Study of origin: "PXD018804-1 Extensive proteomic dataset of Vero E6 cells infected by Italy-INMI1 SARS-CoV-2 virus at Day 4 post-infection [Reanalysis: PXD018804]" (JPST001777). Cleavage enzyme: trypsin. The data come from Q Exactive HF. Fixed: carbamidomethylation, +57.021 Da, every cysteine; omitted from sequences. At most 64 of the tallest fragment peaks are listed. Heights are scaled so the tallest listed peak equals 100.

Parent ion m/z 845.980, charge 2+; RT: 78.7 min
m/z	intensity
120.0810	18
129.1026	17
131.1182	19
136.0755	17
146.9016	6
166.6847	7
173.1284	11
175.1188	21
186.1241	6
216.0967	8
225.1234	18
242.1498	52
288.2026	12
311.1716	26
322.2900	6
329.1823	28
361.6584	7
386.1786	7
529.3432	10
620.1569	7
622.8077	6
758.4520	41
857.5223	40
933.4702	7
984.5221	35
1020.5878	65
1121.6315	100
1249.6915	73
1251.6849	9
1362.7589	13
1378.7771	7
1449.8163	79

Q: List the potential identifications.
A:
1. LQSLQTYVTQQLIR, 99%

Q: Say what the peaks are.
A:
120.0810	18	?
129.1026	17	?
131.1182	19	?
136.0755	17	imm Y
146.9016	6	?
166.6847	7	?
173.1284	11	?
175.1188	21	y1
186.1241	6	?
216.0967	8	internal QS
225.1234	18	b2-NH3
242.1498	52	b2
288.2026	12	y2
311.1716	26	b3-H2O
322.2900	6	?
329.1823	28	b3
361.6584	7	?
386.1786	7	?
529.3432	10	y4
620.1569	7	?
622.8077	6	?
758.4520	41	y6
857.5223	40	y7
933.4702	7	?
984.5221	35	?
1020.5878	65	y8
1121.6315	100	y9
1249.6915	73	y10
1251.6849	9	?
1362.7589	13	?
1378.7771	7	?
1449.8163	79	y12

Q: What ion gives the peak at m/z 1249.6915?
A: The ion y10 accounts for m/z 1249.6915: the last 10 residues (QTYVTQQLIR), charge 1+.